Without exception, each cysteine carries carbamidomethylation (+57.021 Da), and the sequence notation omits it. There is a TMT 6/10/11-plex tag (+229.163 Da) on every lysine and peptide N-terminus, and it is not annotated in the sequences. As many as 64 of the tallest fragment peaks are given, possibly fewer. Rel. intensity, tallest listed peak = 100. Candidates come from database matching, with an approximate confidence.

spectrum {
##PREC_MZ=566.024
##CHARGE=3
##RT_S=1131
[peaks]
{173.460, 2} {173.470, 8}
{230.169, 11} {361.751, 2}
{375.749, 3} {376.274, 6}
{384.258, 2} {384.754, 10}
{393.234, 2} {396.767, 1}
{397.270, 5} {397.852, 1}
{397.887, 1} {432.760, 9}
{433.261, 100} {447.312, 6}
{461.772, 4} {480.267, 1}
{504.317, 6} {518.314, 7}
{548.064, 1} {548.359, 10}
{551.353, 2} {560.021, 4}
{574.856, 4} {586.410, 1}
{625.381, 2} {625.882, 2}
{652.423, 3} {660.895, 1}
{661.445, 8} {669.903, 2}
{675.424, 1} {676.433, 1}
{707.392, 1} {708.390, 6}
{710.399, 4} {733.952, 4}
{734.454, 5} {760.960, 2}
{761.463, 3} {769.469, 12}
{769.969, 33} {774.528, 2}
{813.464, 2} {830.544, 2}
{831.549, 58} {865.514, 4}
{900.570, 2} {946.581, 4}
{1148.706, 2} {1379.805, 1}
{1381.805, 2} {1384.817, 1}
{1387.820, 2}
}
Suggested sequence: YKN(deam)GILTAK (very strong)
Modifications: deamidation on N3; Calculated mass: 1695.0539 Da; Explained intensity: 63%; Bonds covered: 8 of 8; Source protein: Probable alpha/beta-glucosidase agdC (CTHT_0050770, G0SD45); Location: 867-875; Taxon: Chaetomium thermophilum; Observed mass: 1695.050 Da; Order not fixed by the main ion series: none
Identified fragments:
y1	376.27
y2	447.31
y3	548.36
y4	661.45
y5	774.53
y6	831.55
y7	946.58
y8^2	652.42
b1	393.23
b2^2	375.75
b3	865.51
b3^2	433.26
b4^2	461.77
b5^2	518.31
b6	1148.71
b6^2	574.86
b7^2	625.38
b8^2	660.90
precursor-18^3	560.02
whole tag	230.17
b7^2 M+1	625.88

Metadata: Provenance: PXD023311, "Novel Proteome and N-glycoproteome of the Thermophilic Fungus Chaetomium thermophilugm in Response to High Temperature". Taxonomy: Thermochaetoides thermophila. Conditions of this sample: strain: CGMCC 3.17990; material: mycelium; medium: CCM medium; time: 3 days growth; temperature: 30, 50 and 55 °C mixed in one TMT set; fraction: 18. Proteolytic enzyme: trypsin. Peptides were fragmented with HCD and the spectra were recorded on Q Exactive Plus.